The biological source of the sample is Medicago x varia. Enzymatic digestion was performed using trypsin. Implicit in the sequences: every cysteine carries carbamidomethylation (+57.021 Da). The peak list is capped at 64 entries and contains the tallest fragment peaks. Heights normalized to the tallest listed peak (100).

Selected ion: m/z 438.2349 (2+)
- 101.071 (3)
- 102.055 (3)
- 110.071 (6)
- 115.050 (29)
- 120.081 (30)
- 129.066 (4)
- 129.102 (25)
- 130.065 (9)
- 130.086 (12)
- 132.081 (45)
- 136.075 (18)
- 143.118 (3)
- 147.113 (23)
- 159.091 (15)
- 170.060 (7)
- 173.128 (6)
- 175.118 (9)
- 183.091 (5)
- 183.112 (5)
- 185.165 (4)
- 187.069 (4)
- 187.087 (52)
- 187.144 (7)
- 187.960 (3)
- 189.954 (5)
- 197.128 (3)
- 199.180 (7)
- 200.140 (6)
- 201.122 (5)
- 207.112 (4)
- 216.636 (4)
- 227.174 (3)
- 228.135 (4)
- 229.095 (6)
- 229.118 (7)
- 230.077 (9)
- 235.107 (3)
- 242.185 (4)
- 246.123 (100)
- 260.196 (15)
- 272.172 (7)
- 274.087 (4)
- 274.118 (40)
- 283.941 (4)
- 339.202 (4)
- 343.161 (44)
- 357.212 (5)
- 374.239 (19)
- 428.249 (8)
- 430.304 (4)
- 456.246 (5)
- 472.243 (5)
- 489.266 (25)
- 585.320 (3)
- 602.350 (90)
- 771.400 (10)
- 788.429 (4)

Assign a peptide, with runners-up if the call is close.
  SWLDNLK 0.99

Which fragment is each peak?
147.113 y1, 260.196 y2, 374.239 y3, 489.266 y4, 602.350 y5, 788.429 y6, 274.118 b2, 129.102 y1-H2O, 130.086 y1-NH3, 242.185 y2-H2O, 357.212 y3-NH3, 472.243 y4-NH3, 585.320 y5-NH3, 771.400 y6-NH3, 246.123 a2, 200.140 int NL-CO, 201.122 int LD-CO, 228.135 int NL, 229.118 int LD, 230.077 int DN, 343.161 int LDN, 456.246 int LDNL, 159.091 immonium W

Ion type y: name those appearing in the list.
y1, y2, y3, y4, y5 and y6.

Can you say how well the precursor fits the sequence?
Theory gives m/z 438.2347; the error is then +0.4 ppm.

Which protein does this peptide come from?
NB-ARC domain disease resistance protein (11417751, G7J1J5, Medicago truncatula), residues 63 to 69.